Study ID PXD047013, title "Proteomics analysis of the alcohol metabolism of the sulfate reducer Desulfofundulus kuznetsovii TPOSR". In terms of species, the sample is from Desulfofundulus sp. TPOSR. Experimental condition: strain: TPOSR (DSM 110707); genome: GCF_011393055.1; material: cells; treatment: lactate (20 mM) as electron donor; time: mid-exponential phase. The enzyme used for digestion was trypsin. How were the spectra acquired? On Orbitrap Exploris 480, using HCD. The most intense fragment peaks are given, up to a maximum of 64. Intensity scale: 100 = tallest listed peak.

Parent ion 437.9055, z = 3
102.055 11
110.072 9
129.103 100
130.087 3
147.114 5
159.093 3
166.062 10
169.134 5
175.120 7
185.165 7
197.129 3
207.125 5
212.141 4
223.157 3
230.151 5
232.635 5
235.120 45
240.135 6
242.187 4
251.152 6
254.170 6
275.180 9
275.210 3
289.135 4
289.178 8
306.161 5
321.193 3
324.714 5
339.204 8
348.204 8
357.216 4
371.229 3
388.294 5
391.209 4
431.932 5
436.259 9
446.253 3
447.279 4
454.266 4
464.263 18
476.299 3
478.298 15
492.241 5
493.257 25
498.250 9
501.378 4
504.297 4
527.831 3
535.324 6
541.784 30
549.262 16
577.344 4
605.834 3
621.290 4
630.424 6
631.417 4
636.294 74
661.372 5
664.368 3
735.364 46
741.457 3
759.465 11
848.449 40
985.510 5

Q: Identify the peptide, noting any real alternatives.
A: TKPHLVSGWMR (secure, 99%)

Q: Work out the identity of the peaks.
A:
| m/z | ion |
|---|---|
| 636.294 | y5 |
| 735.364 | y6 |
| 235.120 | internal-PH |
| 848.449 | y7 |
| 541.784 | y9(2+) |
| 493.257 | y8(2+) |
| 464.263 | b4 |
| 549.262 | y4 |
| 110.072 | imm H |
| 348.204 | internal-PHL |
| 289.178 | b5(2+) |
| 175.120 | y1 |
| 251.152 | internal-HL |
| 492.241 | y3 |
| 207.125 | internal-PH-CO |
| 230.151 | b2 |
| 232.635 | b4(2+) |
| 985.510 | y8 |
| 306.161 | y2 |
| 577.344 | b5 |
| 357.216 | internal-LVSG |
| 289.135 | y2-NH3 |
| 212.141 | b2-H2O |
| 159.093 | imm W |
| 223.157 | internal-HL-CO |
| 605.834 | y10(2+) |
| 476.299 | internal-KPHL |
| 446.253 | b4-H2O |

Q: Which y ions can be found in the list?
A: y1, y2, y3, y4, y5, y6, y7, y8, y9 and y10.

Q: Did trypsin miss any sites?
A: None were missed.

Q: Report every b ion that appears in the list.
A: b2, b4 and b5.

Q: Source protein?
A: Fructose-1,6-bisphosphate aldolase/phosphatase (fbp, A0A1M6EZI1, Desulfofundulus thermosubterraneus), residues 254 to 264.